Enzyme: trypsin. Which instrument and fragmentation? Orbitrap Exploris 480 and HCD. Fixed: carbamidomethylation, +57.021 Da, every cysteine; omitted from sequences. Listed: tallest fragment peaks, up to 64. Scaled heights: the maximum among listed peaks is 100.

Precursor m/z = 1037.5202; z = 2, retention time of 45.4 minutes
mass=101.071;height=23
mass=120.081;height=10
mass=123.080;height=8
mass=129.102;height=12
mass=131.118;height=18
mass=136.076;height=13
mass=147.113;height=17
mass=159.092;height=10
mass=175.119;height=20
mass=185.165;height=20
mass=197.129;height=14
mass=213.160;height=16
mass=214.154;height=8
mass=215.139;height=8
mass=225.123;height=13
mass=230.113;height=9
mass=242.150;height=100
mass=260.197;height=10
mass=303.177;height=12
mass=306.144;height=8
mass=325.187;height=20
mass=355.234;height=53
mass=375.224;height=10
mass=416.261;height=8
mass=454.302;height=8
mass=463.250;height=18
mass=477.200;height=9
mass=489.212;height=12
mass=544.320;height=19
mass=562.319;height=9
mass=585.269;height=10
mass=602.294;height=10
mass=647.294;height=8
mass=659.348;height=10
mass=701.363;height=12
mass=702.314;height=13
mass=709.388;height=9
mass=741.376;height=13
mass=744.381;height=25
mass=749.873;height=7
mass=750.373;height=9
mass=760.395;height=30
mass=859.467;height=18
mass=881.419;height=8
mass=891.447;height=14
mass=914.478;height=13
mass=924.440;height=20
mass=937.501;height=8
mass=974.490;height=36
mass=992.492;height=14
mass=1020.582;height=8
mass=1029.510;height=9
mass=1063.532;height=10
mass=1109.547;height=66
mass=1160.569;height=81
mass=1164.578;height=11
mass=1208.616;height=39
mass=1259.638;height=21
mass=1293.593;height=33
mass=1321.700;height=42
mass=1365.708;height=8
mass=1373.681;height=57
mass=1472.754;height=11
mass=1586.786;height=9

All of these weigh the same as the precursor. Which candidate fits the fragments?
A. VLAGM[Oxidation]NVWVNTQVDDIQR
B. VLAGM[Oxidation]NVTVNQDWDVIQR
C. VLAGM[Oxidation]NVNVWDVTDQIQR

Candidate C.

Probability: 99%
Labelled peaks: 242.150 (int LAG), 1160.569 (y9), 1373.681 (y11), 974.490 (y8), 760.395 (y6), 101.071 (immonium Q), 1259.638 (y10), 175.119 (y1), 185.165 (a2), 544.320 (y4), 859.467 (y7), 213.160 (b2), 914.478 (b9), 303.177 (y2), 701.363 (b7), 1472.754 (y12), 585.269 (b6-NH3), 159.092 (immonium W), 602.294 (b6), 659.348 (y5), 1586.786 (y13), 416.261 (y3)